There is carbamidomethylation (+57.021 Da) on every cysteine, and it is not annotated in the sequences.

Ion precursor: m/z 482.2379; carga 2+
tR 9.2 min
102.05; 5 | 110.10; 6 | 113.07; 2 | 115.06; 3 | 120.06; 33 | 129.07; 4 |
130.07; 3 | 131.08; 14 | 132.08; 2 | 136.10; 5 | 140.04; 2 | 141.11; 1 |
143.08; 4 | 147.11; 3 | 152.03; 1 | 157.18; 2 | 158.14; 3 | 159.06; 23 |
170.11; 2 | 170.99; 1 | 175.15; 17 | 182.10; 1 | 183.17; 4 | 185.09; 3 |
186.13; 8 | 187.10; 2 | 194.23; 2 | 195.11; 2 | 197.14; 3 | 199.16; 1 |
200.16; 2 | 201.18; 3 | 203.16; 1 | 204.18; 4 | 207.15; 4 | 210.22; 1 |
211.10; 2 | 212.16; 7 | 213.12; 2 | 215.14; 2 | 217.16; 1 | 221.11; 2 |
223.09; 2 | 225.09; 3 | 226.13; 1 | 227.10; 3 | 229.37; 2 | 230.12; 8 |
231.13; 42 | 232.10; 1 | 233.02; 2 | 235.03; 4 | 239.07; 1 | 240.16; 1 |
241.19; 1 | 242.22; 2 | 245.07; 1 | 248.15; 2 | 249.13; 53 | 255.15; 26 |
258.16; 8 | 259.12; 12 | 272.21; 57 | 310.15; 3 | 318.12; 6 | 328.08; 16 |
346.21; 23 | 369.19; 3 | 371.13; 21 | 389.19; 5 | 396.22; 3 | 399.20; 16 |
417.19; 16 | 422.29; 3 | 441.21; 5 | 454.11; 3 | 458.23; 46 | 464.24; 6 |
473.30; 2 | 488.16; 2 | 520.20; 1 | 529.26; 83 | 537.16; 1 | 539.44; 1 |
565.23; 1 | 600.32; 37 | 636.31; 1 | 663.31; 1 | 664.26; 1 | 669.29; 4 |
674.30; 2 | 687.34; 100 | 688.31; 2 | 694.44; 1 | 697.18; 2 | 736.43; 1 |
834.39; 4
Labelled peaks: 102.05 a1; 120.06 F immonium; 158.14 y1-NH3; 159.06 W immonium; 175.15 y1; 249.13 a2; 255.15 y2-NH3; 259.12 b2-H2O; 272.21 y2; 346.21 b3-H2O; 417.19 b4-H2O; 441.21 y3-NH3; 458.23 y3; 488.16 b5-H2O; 529.26 y4; 600.32 y5; 669.29 y6-H2O; 674.30 b6-H2O; 687.34 y6; 688.31 y6 M+1; 834.39 y7
Suggested sequence: EFSAAWPR
Estimated probability: 0.99
Monoisotopic mass: 962.4610 Da
Mass error: +0.2 ppm
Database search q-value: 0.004
Measured neutral mass: 962.461 Da
Residues the ladder does not order: none

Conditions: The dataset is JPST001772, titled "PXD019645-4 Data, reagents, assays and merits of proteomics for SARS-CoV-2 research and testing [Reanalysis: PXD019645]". Enzyme used for proteolysis: trypsin. The experiment used Orbitrap Fusion Lumos as its mass spectrometer. Low-resolution MS/MS; allow 0.5 m/z on fragment masses.